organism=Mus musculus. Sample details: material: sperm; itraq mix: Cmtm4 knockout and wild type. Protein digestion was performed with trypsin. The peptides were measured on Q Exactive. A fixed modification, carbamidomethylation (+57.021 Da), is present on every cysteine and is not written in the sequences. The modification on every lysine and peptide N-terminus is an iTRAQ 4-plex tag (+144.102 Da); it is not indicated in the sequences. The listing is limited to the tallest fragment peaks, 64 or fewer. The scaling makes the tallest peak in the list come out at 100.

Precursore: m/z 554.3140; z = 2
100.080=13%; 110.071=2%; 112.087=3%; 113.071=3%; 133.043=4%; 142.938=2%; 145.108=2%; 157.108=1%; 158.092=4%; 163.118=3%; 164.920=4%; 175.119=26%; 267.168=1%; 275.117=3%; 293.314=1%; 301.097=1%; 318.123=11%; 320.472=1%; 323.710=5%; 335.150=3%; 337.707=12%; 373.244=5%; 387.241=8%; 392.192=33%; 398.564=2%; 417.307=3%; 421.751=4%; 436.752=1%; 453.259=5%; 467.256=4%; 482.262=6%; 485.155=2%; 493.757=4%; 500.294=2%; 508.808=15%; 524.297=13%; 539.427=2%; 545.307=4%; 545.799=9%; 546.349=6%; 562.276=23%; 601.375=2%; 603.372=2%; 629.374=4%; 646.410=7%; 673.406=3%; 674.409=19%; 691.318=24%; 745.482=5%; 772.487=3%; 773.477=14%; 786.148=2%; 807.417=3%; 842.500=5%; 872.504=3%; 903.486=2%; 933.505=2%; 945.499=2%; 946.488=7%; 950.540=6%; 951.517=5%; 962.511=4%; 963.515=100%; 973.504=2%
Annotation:
112.087	Imm-R-NH3
133.043	Imm-C(cam)
145.108	tag ion
157.108	y1-H2O
158.092	y1-NH3
175.119	y1
318.123	y2-NH3
335.150	y2
337.707	b4²⁺
387.241	b5²⁺
417.307	b1
467.256	b6²⁺
545.307	parent-H2O²⁺
545.799	parent-NH3²⁺
546.349	b2
562.276	y5
603.372	b3
646.410	a4
674.409	b4
691.318	y6
745.482	a5
773.477	b5
933.505	b6
Ranking:
  KEGAVCR, probability 98%
Modified residues: only the fixed ones | Elemental formula: C40[13C]6H82N14[15N]2O13S | Precursor mass error: +2.2 ppm | Backbone bonds with an ion: 6 of 6 | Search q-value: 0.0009 | Observed mass: 1106.613 Da | Order not shown by the fragments: none